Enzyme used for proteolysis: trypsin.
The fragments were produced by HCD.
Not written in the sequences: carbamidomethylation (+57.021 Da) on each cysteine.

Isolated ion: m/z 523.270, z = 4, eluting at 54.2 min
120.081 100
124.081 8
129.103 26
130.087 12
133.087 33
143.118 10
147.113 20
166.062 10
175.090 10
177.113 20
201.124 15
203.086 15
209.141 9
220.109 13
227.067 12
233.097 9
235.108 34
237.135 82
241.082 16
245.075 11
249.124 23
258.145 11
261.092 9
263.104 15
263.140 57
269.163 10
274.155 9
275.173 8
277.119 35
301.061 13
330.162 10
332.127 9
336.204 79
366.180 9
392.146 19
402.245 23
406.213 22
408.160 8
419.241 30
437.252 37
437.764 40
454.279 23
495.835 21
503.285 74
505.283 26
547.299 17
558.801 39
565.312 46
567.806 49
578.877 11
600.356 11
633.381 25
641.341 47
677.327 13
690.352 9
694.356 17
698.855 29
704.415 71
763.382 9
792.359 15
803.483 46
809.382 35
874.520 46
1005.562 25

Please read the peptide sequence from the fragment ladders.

From precursor m/z 523.270 and charge 4+, the neutral mass comes to 2089.051 Da.

Stepping through the y ions from the C-terminus, beginning from water plus a proton (19.018):
y1 147.113: +128.095 = K
y2 275.173: +128.060 = Q
y3 406.213: +131.040 = M
y4 505.283: +99.070 = V
y5 633.381: +128.098 = K
y6 704.415: +71.034 = A
y7 803.483: +99.068 = V
y8 874.520: +71.037 = A
y9 1005.562: +131.042 = M
Remainder from the last y ion to MH+: 1084.50 = a gap, left open

b series, N-terminal end first, starting from the mass of a proton (1.007):
b2 237.135: +236.128 = possibly H + V
b3 336.204: +99.069 = V
b4 437.252: +101.048 = T
b5 565.312: +128.060 = Q
b6 694.356: +129.044 = E
b7 809.382: +115.026 = D

b 809.382 plus y 1005.562 differs from the neutral mass plus two protons by 276.12 = possibly E + F

Partial sequence: [236.128]VTQED[276.12]MAVAKVMQK.

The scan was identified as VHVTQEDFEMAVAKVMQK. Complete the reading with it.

- VH: calculated 236.127, observed 236.128
- FE: calculated 276.111, observed 276.12
The whole peptide comes to 2089.034 Da, against 2089.051 measured.

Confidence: 99%
Fragment annotation: 147.11: y1, 275.17: y2, 406.21: y3, 505.28: y4, 633.38: y5, 704.42: y6, 803.48: y7, 402.25: y7^2, 874.52: y8, 437.76: y8^2, 1005.56: y9, 503.29: y9^2, 567.81: y10^2, 641.34: y11^2, 698.86: y12^2, 763.38: y13^2, 237.14: b2, 336.20: b3, 437.25: b4, 565.31: b5, 694.36: b6, 809.38: b7, 129.10: y1-H2O, 130.09: y1-NH3, 258.15: y2-NH3, 558.80: y10-H2O^2, 419.24: b4-H2O, 547.30: b5-H2O, 274.16: b5-H2O^2, 677.33: b6-NH3, 792.36: b7-NH3, 209.14: a2, 175.09: MA-CO internal, 201.12: VT internal, 203.09: MA internal, 233.10: EM-CO internal, 235.11: DF-CO internal, 249.12: FE-CO internal, 261.09: EM internal, 263.10: DF internal, 277.12: FE internal, 332.13: EMA internal, 392.15: EDF internal, 408.16: FEM internal, 120.08: Imm-F